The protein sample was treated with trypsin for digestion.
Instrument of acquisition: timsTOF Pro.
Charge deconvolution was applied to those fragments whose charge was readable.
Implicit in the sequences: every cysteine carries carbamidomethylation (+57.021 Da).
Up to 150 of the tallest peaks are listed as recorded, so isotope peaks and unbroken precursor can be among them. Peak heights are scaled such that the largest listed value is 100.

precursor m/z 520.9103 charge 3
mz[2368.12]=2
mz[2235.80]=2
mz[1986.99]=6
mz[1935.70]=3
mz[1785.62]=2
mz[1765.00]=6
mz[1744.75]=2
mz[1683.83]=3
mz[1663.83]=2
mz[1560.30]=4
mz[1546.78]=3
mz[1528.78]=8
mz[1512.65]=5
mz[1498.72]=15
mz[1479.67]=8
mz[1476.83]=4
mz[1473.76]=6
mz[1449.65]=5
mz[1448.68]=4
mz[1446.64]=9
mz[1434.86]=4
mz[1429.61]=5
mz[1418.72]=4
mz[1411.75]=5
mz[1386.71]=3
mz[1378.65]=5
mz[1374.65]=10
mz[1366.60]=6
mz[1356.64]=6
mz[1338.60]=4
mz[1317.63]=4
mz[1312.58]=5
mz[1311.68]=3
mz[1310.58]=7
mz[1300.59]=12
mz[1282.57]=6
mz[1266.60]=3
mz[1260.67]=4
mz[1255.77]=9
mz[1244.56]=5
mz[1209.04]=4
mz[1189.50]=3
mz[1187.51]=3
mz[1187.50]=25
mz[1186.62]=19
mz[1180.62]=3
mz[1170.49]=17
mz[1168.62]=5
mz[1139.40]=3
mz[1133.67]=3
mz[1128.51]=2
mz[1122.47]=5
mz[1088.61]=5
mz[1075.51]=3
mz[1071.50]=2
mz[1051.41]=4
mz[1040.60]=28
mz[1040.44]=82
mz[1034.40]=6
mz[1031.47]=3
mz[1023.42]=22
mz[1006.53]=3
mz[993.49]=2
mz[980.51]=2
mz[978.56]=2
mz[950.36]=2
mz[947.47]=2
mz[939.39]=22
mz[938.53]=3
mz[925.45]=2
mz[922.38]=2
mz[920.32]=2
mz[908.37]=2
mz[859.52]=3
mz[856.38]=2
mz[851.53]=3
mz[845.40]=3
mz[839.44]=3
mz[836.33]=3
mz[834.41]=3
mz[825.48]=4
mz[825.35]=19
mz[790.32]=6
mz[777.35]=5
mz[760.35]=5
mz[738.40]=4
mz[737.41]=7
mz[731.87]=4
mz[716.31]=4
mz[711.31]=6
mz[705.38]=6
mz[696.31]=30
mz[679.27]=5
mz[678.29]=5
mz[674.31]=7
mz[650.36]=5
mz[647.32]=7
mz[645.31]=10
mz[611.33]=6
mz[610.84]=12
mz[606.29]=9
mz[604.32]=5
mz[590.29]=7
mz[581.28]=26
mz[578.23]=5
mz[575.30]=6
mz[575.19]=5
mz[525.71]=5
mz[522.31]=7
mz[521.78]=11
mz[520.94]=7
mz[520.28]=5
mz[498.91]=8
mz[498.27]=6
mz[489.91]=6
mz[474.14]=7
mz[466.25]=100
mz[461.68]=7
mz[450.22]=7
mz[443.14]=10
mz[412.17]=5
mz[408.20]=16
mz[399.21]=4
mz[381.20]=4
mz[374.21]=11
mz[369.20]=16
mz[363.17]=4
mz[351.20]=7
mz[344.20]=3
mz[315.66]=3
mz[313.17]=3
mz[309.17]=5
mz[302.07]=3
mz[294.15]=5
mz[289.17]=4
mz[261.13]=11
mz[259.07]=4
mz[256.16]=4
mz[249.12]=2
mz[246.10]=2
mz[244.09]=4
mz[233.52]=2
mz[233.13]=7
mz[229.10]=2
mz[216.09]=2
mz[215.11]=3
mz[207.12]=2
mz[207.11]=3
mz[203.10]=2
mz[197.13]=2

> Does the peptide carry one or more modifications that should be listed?
Yes, record oxidation on M2.

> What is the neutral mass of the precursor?
In daltons, 1559.709, from (m/z − 1.00728) × 3.

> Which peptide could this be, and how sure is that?
IM(ox)LFTNEDDPHGR
Estimated probability: 0.99

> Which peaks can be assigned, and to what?
mz,ion
197.13,b2-CH4SO
215.11,y2-NH3
233.13,a2
244.09,int(NE)
249.12,int(FT)
261.13,b2
369.20,y3
374.21,b3
408.20,int(M(ox)LF)
461.68,y8-NH3²⁺
466.25,y4
474.14,int(NEDD)
581.28,y5
604.32,b5-H2O
678.29,y6-H2O
679.27,y6-NH3
696.31,y6
825.35,y7
939.39,y8
1023.42,y9-NH3
1031.47,b9-CH4SO
1040.44,y9
1170.49,y10-NH3
1187.51,y10
1282.57,y11-H2O
1300.59,y11
1429.61,y12-H2O